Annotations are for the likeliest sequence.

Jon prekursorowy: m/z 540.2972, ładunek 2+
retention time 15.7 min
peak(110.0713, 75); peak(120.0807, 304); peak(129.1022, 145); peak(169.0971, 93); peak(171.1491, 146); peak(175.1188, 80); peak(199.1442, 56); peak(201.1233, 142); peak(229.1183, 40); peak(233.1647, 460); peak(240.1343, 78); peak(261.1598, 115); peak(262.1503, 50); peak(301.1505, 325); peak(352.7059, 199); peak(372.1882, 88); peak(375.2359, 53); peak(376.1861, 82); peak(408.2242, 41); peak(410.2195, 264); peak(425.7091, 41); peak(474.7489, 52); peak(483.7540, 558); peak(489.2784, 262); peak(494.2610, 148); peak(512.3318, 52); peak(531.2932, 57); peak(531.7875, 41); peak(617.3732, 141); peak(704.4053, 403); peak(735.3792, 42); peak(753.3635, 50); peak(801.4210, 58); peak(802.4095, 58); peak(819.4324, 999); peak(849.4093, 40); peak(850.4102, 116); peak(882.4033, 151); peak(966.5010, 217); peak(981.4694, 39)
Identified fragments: 175.12: y1 +R; 262.15: y2 +S; 375.24: y3 +L; 489.28: y4 +N; 617.37: y5 +K; 704.41: y6 +S; 352.71: y6++; 819.43: y7 +D; 410.22: y7++; 966.50: y8 +F; 483.75: y8++; 261.16: b2 +LF; 376.19: b3 +D; 802.41: y7-NH3; 474.75: y8-H2O++; 801.42: b7-NH3; 233.16: a2; 531.29: precursor-H2O++; 531.79: precursor-NH3++; 201.12: internal LS; 120.08: imm F
Interpretation: LFDSKNLSR
Posterior probability: 0.99
Mods: none | Elemental formula: C47H78N14O15 | Monoisotopic mass: 1078.5771 Da | Error: +2.5 ppm | Bond coverage: 8 of 8 | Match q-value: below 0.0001 | From protein: Uncharacterized protein (Amuc_0126, B2ULS6) | Stretches of unproven order: none
Probably mixed in: VVEMQPYSK/2 at m/z 540.77, with 199.14: b2; 494.26: y4; 753.36: y6; 882.40: y7; 981.47: y8

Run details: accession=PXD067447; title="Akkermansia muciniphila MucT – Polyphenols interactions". This one is from Akkermansia muciniphila ATCC BAA-835. Protein cleavage by trypsin. Data were collected with HCD fragmentation on Orbitrap Exploris 480.